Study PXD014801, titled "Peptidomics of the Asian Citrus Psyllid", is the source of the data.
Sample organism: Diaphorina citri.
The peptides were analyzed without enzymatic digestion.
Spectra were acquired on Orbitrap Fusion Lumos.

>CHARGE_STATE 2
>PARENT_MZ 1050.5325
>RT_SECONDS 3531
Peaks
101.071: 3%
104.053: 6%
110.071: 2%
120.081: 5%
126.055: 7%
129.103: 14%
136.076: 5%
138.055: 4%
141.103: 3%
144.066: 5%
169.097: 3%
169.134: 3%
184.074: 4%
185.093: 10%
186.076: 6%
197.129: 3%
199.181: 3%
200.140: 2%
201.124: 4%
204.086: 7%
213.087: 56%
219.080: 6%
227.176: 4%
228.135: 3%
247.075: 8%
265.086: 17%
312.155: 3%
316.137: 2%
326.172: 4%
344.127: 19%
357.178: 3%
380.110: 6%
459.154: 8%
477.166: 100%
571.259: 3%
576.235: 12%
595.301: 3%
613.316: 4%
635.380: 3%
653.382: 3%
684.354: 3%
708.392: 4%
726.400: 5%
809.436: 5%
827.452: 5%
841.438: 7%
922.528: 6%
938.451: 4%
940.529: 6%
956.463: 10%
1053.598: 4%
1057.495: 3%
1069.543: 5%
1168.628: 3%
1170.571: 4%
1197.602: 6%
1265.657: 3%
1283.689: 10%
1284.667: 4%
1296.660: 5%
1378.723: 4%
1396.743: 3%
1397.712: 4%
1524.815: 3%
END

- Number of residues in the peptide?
  The peptide is 19 residues long.

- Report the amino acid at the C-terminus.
  That is aspartate (D).

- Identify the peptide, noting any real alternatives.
  LLTPDLSSLLDDIQVPDMD
ID confidence: 90%

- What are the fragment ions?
  y4 at 477.166, internal-PD at 213.087, internal-PDM at 344.127, y2 at 265.086, y5 at 576.235, internal-PD-CO at 185.093, b12 at 1283.689, y2-H2O at 247.075, y4-H2O at 459.154, b9 at 940.529, y3 at 380.110, b9-H2O at 922.528, imm(M) at 104.053, b8-H2O at 809.436, b8 at 827.452, internal-LS at 201.124, b2 at 227.176, internal-PDLSSL at 613.316, internal-PDL at 326.172, b13-H2O at 1378.723, b6 at 653.382, internal-VP at 197.129, b11 at 1168.628, b12-H2O at 1265.657, internal-VPD at 312.155, b13 at 1396.743, imm(Q) at 101.071, internal-VP-CO at 169.134, b6-H2O at 635.380, internal-DIQ at 357.178, a2 at 199.181, internal-QV at 228.135, b14 at 1524.815, internal-QV-CO at 200.140